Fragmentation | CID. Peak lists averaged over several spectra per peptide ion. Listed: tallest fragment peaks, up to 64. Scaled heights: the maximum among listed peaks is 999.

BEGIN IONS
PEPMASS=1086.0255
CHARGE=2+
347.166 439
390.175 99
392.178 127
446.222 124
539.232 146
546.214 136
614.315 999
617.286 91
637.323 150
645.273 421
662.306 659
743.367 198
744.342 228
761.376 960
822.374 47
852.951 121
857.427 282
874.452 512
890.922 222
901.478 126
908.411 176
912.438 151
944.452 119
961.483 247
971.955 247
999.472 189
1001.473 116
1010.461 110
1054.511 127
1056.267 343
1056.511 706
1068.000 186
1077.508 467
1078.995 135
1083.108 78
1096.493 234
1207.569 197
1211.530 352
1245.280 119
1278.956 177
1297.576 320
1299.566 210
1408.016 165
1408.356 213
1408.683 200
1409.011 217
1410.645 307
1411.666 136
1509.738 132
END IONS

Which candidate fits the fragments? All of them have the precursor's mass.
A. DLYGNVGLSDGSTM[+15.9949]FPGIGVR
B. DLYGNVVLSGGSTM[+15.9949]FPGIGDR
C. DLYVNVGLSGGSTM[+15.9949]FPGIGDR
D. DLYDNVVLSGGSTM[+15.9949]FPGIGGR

B fits best. For the b and y ions, the match counts are 4 for A, 13 for B, 11 for C and 2 for D.

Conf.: 0.99
Peak identities: {"347.166": "y3", "614.315": "y6", "908.411": "y8", "1096.493": "y10", "1297.576": "y13", "1509.738": "y15", "971.955": "y19^2", "392.178": "b3", "662.306": "b6", "761.376": "b7", "874.452": "b8", "961.483": "b9", "1410.645": "b14", "546.214": "b5-NH3", "645.273": "b6-NH3", "743.367": "b7-H2O", "744.342": "b7-NH3", "857.427": "b8-NH3", "944.452": "b9-NH3", "1001.473": "b10-NH3", "1077.508": "precursor-NH3^2", "1411.666": "b14 13C"}